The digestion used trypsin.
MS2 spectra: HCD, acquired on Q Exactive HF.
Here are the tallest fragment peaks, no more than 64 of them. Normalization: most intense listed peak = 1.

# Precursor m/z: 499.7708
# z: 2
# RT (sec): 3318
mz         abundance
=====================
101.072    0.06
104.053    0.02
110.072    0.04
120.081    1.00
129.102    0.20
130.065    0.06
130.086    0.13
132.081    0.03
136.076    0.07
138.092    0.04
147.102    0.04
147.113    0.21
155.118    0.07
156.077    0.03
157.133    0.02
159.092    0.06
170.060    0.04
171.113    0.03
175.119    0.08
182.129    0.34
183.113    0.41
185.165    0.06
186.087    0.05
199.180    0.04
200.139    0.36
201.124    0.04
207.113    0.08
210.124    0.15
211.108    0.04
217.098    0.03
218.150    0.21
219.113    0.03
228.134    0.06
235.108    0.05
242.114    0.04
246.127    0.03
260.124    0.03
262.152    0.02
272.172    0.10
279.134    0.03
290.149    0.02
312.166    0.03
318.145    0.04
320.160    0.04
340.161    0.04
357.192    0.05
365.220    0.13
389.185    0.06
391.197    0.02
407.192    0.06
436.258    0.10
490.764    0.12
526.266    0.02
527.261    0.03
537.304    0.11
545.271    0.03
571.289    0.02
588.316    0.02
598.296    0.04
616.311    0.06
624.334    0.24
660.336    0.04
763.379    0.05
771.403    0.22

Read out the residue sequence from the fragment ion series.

The neutral mass calculated from the precursor m/z 499.7708 and charge 2+ is 997.527 Da.

y series, C-terminal residue first, counted from water plus a proton (19.018):
y1 147.113: +128.095 = K
y2 218.150: +71.037 = A
y3 365.220: +147.070 = F
y4 436.258: +71.038 = A
y5 537.304: +101.046 = T
y6 624.334: +87.030 = S
y7 771.403: +147.069 = F
What remains between the final y ion and the whole peptide (MH+)? 227.13 = a gap that fits A + R, or L/I + N, or Q + V (order open)

Partial sequence: <227.13>FSTAFAK.

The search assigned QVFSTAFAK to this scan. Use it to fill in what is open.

227.13 Da is QV, whose residues add up to 227.127.
Whole peptide: calculated 997.523 Da, measured 997.527.

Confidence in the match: very high, 99%
Annotation: 101.072 (a1) | 120.081 (imm. F) | 129.102 (y1-H2O) | 130.086 (y1-NH3) | 147.113 (y1) | 200.139 (a2) | 201.124 (y2-NH3) | 207.113 (int. FS-CO) | 210.124 (b2-H2O) | 211.108 (b2-NH3) | 217.098 (int. FS-H2O) | 218.150 (y2) | 219.113 (int. AF) | 228.134 (b2) | 235.108 (int. FS) | 242.114 (int. STA-H2O) | 260.124 (int. STA) | 290.149 (int. AFA) | 320.160 (int. TAF) | 357.192 (b3-H2O) | 365.220 (y3) | 391.197 (int. TAFA) | 407.192 (int. FSTA) | 436.258 (y4) | 490.764 (prec-H2O++) | 537.304 (y5) | 545.271 (b5-H2O) | 616.311 (b6-H2O) | 624.334 (y6) | 763.379 (b7-H2O) | 771.403 (y7)